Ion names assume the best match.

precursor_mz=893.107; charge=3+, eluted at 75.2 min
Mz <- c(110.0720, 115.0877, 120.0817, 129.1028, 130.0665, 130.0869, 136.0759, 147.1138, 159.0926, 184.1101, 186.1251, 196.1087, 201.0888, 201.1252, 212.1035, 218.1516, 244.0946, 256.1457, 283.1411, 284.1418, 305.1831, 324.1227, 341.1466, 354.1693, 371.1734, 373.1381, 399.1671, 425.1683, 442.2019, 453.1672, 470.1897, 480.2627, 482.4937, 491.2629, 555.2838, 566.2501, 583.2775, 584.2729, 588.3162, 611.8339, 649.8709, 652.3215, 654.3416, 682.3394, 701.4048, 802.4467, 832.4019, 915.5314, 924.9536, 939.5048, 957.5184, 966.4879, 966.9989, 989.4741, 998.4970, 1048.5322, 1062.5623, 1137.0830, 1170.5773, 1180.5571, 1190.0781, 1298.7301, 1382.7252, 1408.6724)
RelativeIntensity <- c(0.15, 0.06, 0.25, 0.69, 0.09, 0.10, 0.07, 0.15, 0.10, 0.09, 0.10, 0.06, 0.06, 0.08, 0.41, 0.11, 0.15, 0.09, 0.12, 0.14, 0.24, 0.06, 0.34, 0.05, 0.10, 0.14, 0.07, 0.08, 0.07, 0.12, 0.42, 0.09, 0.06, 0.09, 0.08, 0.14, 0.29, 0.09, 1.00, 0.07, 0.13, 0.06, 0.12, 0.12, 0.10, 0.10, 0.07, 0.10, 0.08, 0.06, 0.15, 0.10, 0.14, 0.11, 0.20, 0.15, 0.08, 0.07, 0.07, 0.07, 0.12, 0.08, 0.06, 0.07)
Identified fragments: 147.1138 y1 | 218.1516 y2 | 305.1831 y3 | 491.2629 y4 | 588.3162 y5 | 701.4048 y6 | 802.4467 y7 | 915.5314 y8 | 1062.5623 y9 | 832.4019 y14²⁺ | 924.9536 y16²⁺ | 998.4970 y17²⁺ | 212.1035 b2 | 341.1466 b3 | 470.1897 b4 | 583.2775 b5 | 682.3394 b6 | 129.1028 y1-H2O | 130.0869 y1-NH3 | 201.1252 y2-NH3 | 966.4879 y17-CH4SO²⁺ | 989.4741 y17-H2O²⁺ | 324.1227 b3-NH3 | 453.1672 b4-NH3 | 566.2501 b5-NH3 | 184.1101 a2 | 244.0946 internal NE | 256.1457 internal PW-CO | 284.1418 internal PW | 371.1734 internal PWS | 373.1381 internal NEE | 110.0720 immonium H | 120.0817 immonium F | 159.0926 immonium W
Ranking:
1. PNEELVFGQTFTDHM[Oxidation]LTIPWSAK, probability 99%
Modifications: oxidation on M15 | Elemental formula: C122H181N29O37S | Bond coverage: 16 of 22 | Organism: Saccharomyces cerevisiae | Observed mass: 2676.299 Da | Stretches of unproven order: P1-N2, G8-Q9, T10-H14

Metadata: The sample derives from Saccharomyces cerevisiae. The proteins had been digested by trypsin. Ions fragmented via HCD.